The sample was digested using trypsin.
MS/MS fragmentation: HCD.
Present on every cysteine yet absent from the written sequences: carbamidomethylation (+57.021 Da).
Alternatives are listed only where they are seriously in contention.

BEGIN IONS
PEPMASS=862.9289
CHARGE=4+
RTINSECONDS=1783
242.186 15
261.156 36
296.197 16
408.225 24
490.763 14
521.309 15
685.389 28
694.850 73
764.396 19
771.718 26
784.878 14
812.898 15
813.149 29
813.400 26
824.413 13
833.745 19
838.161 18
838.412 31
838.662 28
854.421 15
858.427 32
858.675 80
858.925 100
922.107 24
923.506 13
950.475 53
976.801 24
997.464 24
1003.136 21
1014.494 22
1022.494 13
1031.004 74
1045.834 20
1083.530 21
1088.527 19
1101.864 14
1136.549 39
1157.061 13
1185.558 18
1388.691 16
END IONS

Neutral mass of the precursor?
3447.686 Da, i.e. (m/z − 1.00728) × 4.

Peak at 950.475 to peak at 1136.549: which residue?
Measured gap 186.074 versus residue mass 186.079: a match to tryptophan (W).

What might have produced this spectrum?
VTLKQDTHGVGHDPAKEFTNHWWNELFNK
Assignment confidence: 99%

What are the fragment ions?
242.186 = internal LK, 261.156 = y2, 296.197 = b3-H2O, 408.225 = y3, 490.763 = b9(2+), 521.309 = y4, 685.389 = b6, 694.850 = b13(2+), 764.396 = y6, 771.718 = b21(3+), 812.898 = y27(4+), 813.149 = y27(4+) iso1, 813.400 = y27(4+) iso2, 833.745 = b22(3+), 838.161 = y28(4+), 838.412 = y28(4+) iso1, 838.662 = y28(4+) iso2, 858.427 = precursor-H2O(4+), 858.675 = precursor-NH3(4+), 858.925 = precursor-NH3(4+) iso1, 922.107 = y23(3+), 950.475 = y7, 976.801 = b25(3+), 1003.136 = y25(3+), 1014.494 = b26(3+), 1022.494 = y16-NH3(2+), 1031.004 = y16(2+), 1045.834 = y26(3+), 1083.530 = y27(3+), 1136.549 = y8, 1185.558 = y19(2+), 1388.691 = b13